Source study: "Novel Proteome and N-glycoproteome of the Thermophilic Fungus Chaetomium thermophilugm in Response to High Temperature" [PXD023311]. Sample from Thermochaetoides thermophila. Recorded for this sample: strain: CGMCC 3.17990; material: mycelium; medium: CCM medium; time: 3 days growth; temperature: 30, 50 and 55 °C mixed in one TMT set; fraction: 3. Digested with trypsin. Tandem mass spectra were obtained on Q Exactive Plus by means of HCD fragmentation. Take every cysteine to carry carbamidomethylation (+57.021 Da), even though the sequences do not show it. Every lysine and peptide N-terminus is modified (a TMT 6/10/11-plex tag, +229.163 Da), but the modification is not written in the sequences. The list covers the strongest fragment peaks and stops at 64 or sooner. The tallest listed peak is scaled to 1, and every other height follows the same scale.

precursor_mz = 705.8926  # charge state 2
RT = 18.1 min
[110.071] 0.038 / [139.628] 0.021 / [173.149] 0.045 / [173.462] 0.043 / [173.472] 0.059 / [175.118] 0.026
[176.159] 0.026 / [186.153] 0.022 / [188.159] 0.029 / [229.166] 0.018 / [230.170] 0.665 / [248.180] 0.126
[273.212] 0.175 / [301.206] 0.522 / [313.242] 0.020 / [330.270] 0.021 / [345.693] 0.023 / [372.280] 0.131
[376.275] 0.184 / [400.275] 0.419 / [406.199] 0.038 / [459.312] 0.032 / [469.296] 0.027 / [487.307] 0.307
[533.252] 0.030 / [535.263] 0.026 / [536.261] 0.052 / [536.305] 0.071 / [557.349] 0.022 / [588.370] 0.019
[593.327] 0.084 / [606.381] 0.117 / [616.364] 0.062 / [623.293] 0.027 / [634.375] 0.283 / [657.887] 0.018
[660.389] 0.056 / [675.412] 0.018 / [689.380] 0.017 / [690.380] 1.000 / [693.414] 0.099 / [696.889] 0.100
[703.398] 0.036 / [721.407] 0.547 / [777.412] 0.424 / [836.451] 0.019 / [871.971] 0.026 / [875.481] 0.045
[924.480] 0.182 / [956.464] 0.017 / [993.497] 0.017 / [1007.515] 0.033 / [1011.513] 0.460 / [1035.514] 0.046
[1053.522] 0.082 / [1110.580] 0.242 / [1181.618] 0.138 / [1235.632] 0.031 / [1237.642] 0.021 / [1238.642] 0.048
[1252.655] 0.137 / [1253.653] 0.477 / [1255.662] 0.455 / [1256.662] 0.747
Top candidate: AVSFSPGCK
Assignment confidence: very high, 99%
Mods: only the fixed ones
Molecular formula: C57[13C]8H105N13[15N]2O17S
Calculated mass: 1409.7743 Da
Intensity explained: 68%
Bonds covered: 8 of 8
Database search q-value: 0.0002
Protein: Putative antiviral protein (CTHT_0001720, G0RZ51)
Taxon: Chaetomium thermophilum
Stretches of unproven order: none
Interpreted peaks: 230.170 is intact tag; 273.212 is a1; 301.206 is b1; 345.693 is y4++; 372.280 is a2; 376.275 is y1; 400.275 is b2; 459.312 is a3; 469.296 is b3-H2O; 487.307 is b3; 536.305 is y2; 593.327 is y3; 606.381 is a4; 616.364 is b4-H2O; 634.375 is b4; 690.380 is y4; 693.414 is a5; 696.889 is p-H2O++; 703.398 is b5-H2O; 721.407 is b5; 777.412 is y5; 875.481 is b7; 924.480 is y6; 993.497 is y7-H2O; 1007.515 is a8; 1011.513 is y7; 1035.514 is b8; 1110.580 is y8